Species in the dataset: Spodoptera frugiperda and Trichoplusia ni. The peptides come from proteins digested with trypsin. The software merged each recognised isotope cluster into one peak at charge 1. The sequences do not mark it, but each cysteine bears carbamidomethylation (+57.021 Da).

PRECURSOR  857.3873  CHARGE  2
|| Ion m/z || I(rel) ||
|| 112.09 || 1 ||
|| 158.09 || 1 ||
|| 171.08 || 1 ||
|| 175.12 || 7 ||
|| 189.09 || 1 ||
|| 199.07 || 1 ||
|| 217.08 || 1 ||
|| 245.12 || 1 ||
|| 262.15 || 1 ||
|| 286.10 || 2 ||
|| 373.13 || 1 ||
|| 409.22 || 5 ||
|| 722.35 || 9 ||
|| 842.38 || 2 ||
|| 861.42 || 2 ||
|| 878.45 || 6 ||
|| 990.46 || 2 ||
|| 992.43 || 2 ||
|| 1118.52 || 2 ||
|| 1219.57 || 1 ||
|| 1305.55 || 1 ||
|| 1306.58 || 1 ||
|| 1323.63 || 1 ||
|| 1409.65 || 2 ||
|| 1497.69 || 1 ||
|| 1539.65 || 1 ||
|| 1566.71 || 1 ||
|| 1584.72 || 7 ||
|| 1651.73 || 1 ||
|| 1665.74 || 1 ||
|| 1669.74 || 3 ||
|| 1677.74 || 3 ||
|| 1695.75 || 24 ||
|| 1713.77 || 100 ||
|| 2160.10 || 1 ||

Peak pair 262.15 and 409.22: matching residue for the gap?
The separation is 147.07, consistent with phenylalanine (F) at residue mass 147.07.

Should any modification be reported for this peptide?
Modifications to report: none.

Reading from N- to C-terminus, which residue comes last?
It is arginine (R).

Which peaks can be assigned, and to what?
{"1713.77": "precursor", "722.35": "y6", "1584.72": "y14", "175.12": "y1", "878.45": "y7", "409.22": "y3", "992.43": "b9", "861.42": "y7-NH3", "990.46": "y8-NH3", "286.10": "b3-H2O", "1118.52": "y9-NH3", "245.12": "y2-NH3", "199.07": "b2-H2O", "158.09": "y1-NH3", "1219.57": "y10-NH3", "262.15": "y2", "373.13": "b4-H2O", "112.09": "imm. R-NH3", "1323.63": "y11", "1305.55": "b12", "217.08": "b2", "1566.71": "y14-H2O", "1539.65": "b14", "1497.69": "y13", "189.09": "a2"}

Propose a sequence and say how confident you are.
ESSSSTQERPSEFSR (confidence 99%)